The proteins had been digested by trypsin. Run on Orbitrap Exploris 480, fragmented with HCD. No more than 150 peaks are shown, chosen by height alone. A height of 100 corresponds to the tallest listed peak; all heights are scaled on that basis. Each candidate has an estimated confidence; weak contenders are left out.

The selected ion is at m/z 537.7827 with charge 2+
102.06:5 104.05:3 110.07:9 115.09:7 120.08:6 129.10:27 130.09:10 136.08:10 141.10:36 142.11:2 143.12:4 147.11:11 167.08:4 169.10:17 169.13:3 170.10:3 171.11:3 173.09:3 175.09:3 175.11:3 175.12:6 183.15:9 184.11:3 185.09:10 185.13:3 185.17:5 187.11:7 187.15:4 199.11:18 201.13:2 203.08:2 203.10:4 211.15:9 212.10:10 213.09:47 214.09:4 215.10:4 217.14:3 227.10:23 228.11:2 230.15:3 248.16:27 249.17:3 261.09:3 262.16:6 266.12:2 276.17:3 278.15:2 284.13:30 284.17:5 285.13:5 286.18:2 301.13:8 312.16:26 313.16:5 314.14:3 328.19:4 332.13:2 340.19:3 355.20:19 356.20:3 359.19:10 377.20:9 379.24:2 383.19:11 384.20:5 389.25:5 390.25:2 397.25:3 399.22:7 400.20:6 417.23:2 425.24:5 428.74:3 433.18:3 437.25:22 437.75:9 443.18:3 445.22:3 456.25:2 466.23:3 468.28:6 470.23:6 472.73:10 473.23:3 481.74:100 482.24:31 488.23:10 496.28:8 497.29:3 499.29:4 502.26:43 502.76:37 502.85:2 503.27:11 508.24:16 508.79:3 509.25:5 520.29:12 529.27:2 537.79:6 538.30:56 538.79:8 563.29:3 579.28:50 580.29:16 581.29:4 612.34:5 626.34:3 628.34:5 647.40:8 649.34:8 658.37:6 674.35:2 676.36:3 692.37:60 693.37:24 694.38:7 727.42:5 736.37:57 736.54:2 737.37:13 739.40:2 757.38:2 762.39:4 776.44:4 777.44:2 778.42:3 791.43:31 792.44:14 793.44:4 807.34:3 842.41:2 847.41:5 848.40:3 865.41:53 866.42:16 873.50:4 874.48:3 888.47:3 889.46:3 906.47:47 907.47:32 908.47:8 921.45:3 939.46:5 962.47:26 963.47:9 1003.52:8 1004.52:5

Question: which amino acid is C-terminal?
Lysine, written K.

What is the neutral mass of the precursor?
The expression (m/z − 1.00728) × 2 evaluates to 1073.551 Da.

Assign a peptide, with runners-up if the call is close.
APDVIAMETK (high)

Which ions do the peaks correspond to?
imm. E: 102.06
imm. M: 104.05
y1-H2O: 129.10
y1-NH3: 130.09
a2: 141.10
a2+i: 142.11
y1: 147.11
b2: 169.10
b2+i: 170.10
y2-H2O: 230.15
y2: 248.16
y2+i: 249.17
b3-H2O: 266.12
b3: 284.13
b3+i: 285.13
internal PDV: 312.16
internal PDV+i: 313.16
internal AME: 332.13
a4: 355.20
a4+i: 356.20
y3-H2O: 359.19
y3: 377.20
b4: 383.19
b4+i: 384.20
internal DVIA: 399.22
internal PDVI: 425.24
internal IAME: 445.22
a5: 468.28
b5: 496.28
y9^2: 502.26
y9^2+i: 502.76
y9^2+2i: 503.27
precursor-NH3^2: 529.27
y5: 579.28
y5+i: 580.29
y5+2i: 581.29
y6-H2O: 674.35
y6: 692.37
y6+i: 693.37
y6+2i: 694.38
y7: 791.43
y7+i: 792.44
y7+2i: 793.44
y8: 906.47
y8+i: 907.47
y8+2i: 908.47
y9: 1003.52
y9+i: 1004.52

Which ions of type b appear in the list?
b2, b3, b4 and b5.